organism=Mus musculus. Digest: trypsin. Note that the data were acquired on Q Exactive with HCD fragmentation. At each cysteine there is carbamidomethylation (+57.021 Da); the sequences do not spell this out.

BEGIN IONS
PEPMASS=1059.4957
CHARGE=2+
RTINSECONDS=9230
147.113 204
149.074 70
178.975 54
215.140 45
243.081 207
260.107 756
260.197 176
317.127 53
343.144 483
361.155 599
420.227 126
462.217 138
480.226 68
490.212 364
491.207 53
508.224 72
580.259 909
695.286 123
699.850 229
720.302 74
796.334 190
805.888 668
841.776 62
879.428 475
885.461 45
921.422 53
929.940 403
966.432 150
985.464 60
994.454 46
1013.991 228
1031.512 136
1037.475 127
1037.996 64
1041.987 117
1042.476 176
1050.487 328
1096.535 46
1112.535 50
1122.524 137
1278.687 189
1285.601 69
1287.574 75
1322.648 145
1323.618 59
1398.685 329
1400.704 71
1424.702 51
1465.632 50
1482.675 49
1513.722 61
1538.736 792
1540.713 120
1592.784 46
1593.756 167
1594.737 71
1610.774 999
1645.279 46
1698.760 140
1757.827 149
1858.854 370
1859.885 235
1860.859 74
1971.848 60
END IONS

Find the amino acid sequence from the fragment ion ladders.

The precursor ion (m/z 1059.4957, charge 2+) has a neutral mass of 2116.977 Da.

The y ladder begins at 19.018 (water plus a proton) and is read from the C-terminus:
y1 147.113: +128.095 = K
y2 260.197: +113.084 = L/I
y3 420.227: +160.030 = C(+57.02)
y4 580.259: +160.032 = C(+57.02)
y5 695.286: +115.027 = D
y6 796.334: +101.048 = T
y8 966.432: +170.098 = a gap that may be A + V, or G + L/I (this step gives no order)
y9 1122.524: +156.092 = R
y10 1285.601: +163.077 = Y
y11 1398.685: +113.084 = L/I
y12 1513.722: +115.037 = D
y13 1610.774: +97.052 = P
y14 1757.827: +147.053 = F
From the final y ion to the full peptide (MH+): 360.16 = an unread stretch

Start at 1.007 (a proton) and follow the b series from the N-terminus:
b2 260.107: +259.100 = a gap that may be C(+57.02) + V, or M + Q (this step gives no order)
b3 361.155: +101.048 = T
b4 508.224: +147.069 = F
b6 720.302: +212.078 = a gap that may be D + P (this step gives no order)
b? 1322.648: +602.346 = an unread stretch
b? 1538.736: +216.088 = a gap that may be D + T, or E + S (this step gives no order)
b? 1698.760: +160.024 = C(+57.02)
Final b -> MH+ less water: 401.21 = an unread stretch

Result: [gap 259.100]TFPDLYR[gap 170.098]TDCCLK, incomplete where a mass is shown. Mass does not tell L from I, so L stands for either.

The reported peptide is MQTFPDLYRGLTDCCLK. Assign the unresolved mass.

- MQ: calculated 259.099, observed 259.100
- GL: calculated 170.106, observed 170.098
Total: 2116.974 Da calculated, 2116.977 Da from the precursor.

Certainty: 99%
Peak assignments: y13+ (1610.774); y4+ (580.259); b13+ (1538.736); b2+ (260.107); y13++ (805.888); b3+ (361.155); b3-H2O+ (343.144); y14++ (879.428); y15++ (929.940); y15+ (1858.854); b4-H2O+ (490.212); y11+ (1398.685); parent-H2O++ (1050.487); y11++ (699.850); b2-NH3+ (243.081); y1+ (147.113); y6+ (796.334); y2+ (260.197); y13-NH3+ (1593.756); y8+ (966.432); y14+ (1757.827); b11+ (1322.648); b14+ (1698.760); y9+ (1122.524); y3+ (420.227); y5+ (695.286); b6+ (720.302); b4+ (508.224); y10+ (1285.601); a4+ (480.226); y12+ (1513.722); y16-NH3++ (985.464); b16+ (1971.848); y15-NH3++ (921.422); y13-H2O+ (1592.784); int LT (215.140)